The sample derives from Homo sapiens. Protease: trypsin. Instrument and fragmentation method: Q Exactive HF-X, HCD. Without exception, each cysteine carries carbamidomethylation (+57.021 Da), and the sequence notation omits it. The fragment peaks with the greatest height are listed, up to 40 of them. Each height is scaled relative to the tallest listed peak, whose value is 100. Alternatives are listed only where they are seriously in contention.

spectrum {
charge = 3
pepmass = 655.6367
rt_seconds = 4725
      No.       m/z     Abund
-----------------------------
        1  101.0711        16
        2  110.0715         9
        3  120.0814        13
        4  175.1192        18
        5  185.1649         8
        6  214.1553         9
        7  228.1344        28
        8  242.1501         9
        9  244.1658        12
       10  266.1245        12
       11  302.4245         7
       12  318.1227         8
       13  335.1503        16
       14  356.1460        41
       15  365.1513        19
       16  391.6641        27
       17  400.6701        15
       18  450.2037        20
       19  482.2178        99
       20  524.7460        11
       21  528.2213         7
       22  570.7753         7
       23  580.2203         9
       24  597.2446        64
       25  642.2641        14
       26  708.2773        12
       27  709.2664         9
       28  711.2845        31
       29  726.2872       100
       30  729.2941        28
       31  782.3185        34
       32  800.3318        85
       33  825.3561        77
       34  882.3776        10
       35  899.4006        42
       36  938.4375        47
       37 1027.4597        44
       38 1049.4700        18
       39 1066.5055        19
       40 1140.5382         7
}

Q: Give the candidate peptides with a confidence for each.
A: HQDFNSAVQLVEN(+0.98)FCR
Match confidence: secure

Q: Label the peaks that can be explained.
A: y5 = 726.29, y3 = 482.22, b7 = 800.33, y6 = 825.36, y4 = 597.24, y7 = 938.44, b9 = 1027.46, b8 = 899.40, b6-H2O²⁺ = 356.15, b7-H2O = 782.32, b6-H2O = 711.28, int VQ = 228.13, b6 = 729.29, b7-H2O²⁺ = 391.66, b8²⁺ = 450.20, b6²⁺ = 365.15, y8 = 1066.51, y8-NH3 = 1049.47, y1 = 175.12, imm Q = 101.07, y2 = 335.15, b7²⁺ = 400.67, b5 = 642.26, imm F = 120.08, b2 = 266.12, y5-H2O = 708.28, y8-H2O²⁺ = 524.75, b8-NH3 = 882.38, imm H = 110.07, int QL-CO = 214.16, y5-NH3 = 709.27, int QL = 242.15, y4-NH3 = 580.22, y2-NH3 = 318.12, b4 = 528.22, b10²⁺ = 570.78, b10 = 1140.54

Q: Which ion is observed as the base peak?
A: The peak at m/z 726.2872 is y5: the last 5 residues (ENFCR), charge 1+.

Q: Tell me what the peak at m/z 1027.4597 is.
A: m/z 1027.4597 represents b9, namely the first 9 residues (HQDFNSAVQ), charge 1+.